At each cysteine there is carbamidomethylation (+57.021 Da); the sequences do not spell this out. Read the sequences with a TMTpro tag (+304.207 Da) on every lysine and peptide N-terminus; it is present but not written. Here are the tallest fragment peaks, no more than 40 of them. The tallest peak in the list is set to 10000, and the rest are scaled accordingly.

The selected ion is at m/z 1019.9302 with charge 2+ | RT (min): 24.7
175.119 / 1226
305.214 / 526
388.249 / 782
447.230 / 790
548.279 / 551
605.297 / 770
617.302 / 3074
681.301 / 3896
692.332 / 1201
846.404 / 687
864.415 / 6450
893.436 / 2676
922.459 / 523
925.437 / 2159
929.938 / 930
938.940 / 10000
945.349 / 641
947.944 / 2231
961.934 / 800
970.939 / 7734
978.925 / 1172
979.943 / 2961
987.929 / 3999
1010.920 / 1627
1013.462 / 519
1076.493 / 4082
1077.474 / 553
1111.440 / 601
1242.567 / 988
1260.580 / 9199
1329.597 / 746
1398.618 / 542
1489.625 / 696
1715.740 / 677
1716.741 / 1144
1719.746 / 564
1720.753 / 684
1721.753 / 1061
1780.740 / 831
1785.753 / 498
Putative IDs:
1. M(+15.99)CS(+79.97)PSPDATSGTGSQR | very strong, 99%
Modified residues: oxidation on M1 and phosphorylation on S3; Molecular formula: C70[13C]7H129N22[15N]2O34PS2; Precursor mass error: +0.0 ppm; Share of listed intensity explained: 58%; Bond coverage: 8 of 15; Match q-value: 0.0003; Order taken from the database: M1-S3, P4-S5, P6-D7, A8-T9, G13-Q15
What each peak is:
mz,ion
175.119,y1 +R
447.230,y4 +GSQ
548.279,y5 +T
605.297,y6 +G
692.332,y7 +S
864.415,y9 +AT
1076.493,y11 +PD
1260.580,y13 +PS
846.404,y9-H2O
1242.567,y13-H2O
1329.597,y14-H3PO4
1489.625,y15-H3PO4
681.301,b3-H3PO4
945.349,b5-H2O
1077.474,b7-H3PO4
1111.440,b7-CH4SO
970.939,precursor-H3PO4²⁺
987.929,precursor-CH4SO²⁺
1010.920,precursor-H2O²⁺
305.214,intact tag

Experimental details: Species: Homo sapiens. The study builds a human iPSC-derived sensory neuron model of paclitaxel-induced axon degeneration and screens kinase inhibitors for neuroprotection, identifying STE20 kinases (MAP4K4, MINK1, TNIK) as targets. This dataset holds the 24 high-pH reversed-phase fractions of one TMTpro 18plex phosphoproteome multiplex, in which the compared conditions are mixed within each run. The sample: run type: fraction series; extract: Fe-NTA phosphopeptide enrichment; fraction: 7. Proteins were subjected to digestion with trypsin. Setup: Orbitrap Ascend, HCD.